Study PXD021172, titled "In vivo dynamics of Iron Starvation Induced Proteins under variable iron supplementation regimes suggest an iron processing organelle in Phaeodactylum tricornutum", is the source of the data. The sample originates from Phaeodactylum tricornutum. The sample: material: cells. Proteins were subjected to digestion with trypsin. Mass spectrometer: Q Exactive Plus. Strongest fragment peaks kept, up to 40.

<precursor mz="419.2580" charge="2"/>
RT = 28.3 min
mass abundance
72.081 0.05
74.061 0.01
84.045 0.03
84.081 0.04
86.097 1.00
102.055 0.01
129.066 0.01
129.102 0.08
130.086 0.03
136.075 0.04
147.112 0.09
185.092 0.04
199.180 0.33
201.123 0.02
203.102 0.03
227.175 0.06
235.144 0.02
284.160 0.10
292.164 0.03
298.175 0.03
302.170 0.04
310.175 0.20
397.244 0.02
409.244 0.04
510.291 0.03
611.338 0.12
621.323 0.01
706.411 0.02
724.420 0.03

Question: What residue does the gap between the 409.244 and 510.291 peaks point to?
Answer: The gap is 101.047, which matches threonine (T), residue mass 101.048.

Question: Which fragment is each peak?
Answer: 147.11 y1, 310.18 y2, 409.24 y3, 510.29 y4, 611.34 y5, 724.42 y6, 227.18 b2, 129.10 y1-H2O, 130.09 y1-NH3, 292.16 y2-H2O, 706.41 y6-H2O, 199.18 a2, 185.09 internal TT-H2O, 201.12 internal TV, 203.10 internal TT, 284.16 internal TTV-H2O, 302.17 internal TTV, 72.08 immonium V, 74.06 immonium T, 84.08 immonium K-NH3, 86.10 immonium L/I, 136.08 immonium Y

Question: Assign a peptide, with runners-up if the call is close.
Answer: LLTTVYK
Match confidence: 99%

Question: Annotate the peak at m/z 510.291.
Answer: The ion observed at m/z 510.291 is y4. It represents the last 4 residues (TVYK), charge 1+.

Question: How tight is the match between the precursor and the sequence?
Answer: From the calculated m/z, 419.2577, an error of +0.8 ppm follows.

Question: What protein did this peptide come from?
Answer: Fructose-bisphosphate aldolase (PTTT1_LOCUS32961, A0A8J9TRB0), residues 153 to 159.

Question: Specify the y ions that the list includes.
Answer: y1, y2, y3, y4, y5 and y6.